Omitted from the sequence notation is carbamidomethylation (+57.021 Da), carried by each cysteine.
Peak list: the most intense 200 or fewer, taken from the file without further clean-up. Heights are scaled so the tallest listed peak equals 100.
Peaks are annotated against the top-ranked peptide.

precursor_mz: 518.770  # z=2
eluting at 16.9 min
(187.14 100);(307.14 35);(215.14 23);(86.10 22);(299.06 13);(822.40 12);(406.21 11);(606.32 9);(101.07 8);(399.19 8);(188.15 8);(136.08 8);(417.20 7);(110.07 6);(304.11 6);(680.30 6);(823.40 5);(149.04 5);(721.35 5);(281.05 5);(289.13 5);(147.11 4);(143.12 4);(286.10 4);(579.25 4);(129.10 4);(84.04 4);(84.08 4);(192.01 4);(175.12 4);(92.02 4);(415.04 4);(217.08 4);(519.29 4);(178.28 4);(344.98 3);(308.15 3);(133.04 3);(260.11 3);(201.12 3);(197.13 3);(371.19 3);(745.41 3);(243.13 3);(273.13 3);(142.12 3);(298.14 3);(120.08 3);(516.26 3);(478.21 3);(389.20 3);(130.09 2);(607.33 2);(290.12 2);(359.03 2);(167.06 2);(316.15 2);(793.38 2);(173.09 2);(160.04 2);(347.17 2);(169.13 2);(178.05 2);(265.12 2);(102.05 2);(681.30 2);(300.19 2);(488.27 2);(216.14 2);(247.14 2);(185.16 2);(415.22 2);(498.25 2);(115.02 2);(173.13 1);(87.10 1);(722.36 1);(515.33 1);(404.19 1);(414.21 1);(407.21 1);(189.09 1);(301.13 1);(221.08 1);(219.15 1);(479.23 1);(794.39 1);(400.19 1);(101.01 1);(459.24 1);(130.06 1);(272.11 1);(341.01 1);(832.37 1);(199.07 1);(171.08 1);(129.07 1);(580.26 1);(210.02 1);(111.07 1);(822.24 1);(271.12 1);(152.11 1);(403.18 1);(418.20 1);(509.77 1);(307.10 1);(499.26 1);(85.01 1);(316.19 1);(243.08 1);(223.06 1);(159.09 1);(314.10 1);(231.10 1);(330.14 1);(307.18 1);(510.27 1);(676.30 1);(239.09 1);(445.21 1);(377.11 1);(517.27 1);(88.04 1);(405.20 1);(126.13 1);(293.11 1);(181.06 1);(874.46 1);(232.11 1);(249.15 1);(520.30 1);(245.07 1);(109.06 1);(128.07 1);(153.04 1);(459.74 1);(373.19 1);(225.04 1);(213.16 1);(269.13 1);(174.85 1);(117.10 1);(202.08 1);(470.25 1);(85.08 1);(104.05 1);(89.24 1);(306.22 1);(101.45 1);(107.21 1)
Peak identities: [(84.08, "immonium K-NH3"), (86.10, "immonium L/I"), (87.10, "immonium L/I M+1"), (88.04, "immonium D"), (129.10, "y1-H2O+"), (130.09, "y1-NH3+"), (133.04, "immonium C(cam)"), (147.11, "y1+"), (173.13, "internal SL-CO"), (185.16, "internal LV-CO"), (187.14, "a2+"), (188.15, "a2+ M+1"), (189.09, "internal TD-CO"), (197.13, "b2-H2O+"), (199.07, "internal TD-H2O"), (201.12, "internal SL"), (213.16, "internal LV"), (215.14, "b2+"), (216.14, "b2+ M+1"), (217.08, "internal TD"), (232.11, "internal VC-CO"), (260.11, "internal VC"), (286.10, "internal TDS-H2O"), (289.13, "y2-H2O+"), (290.12, "y2-NH3+"), (298.14, "internal DSL-H2O"), (300.19, "internal SLV"), (304.11, "internal TDS"), (307.14, "y2+"), (308.15, "y2+ M+1"), (316.15, "internal DSL"), (316.19, "b3+"), (373.19, "internal LVC"), (406.21, "y3+"), (407.21, "y3+ M+1"), (415.22, "internal DSLV"), (417.20, "internal LTDS"), (418.20, "internal LTDS M+1"), (459.24, "y8-H2O++"), (459.74, "y8-H2O++ M+1"), (509.77, "prec-H2O++"), (510.27, "prec-H2O++ M+1"), (606.32, "y5+"), (607.33, "y5+ M+1"), (721.35, "y6+"), (722.36, "y6+ M+1"), (822.40, "y7+"), (823.40, "y7+ M+1")]
Interpretation: TLTDSLVCK
Confidence: firm, 99%
Molecular formula: C43H77N11O16S | Theoretical neutral mass: 1035.5270 Da | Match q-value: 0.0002 | Source protein: Elongation factor 2 (EEF2, P13639) | Residues: 34-42 | Taxon: Homo sapiens | Order not shown by the fragments: T1-L2, S5-L6

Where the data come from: The material is from Homo sapiens. The sample: material: conditioned medium; strain: leader subpopulation. Enzyme used for proteolysis: trypsin. Mass spectrometer Thermo Orbitrap Fusion Lumos Tribrid, fragmentation HCD.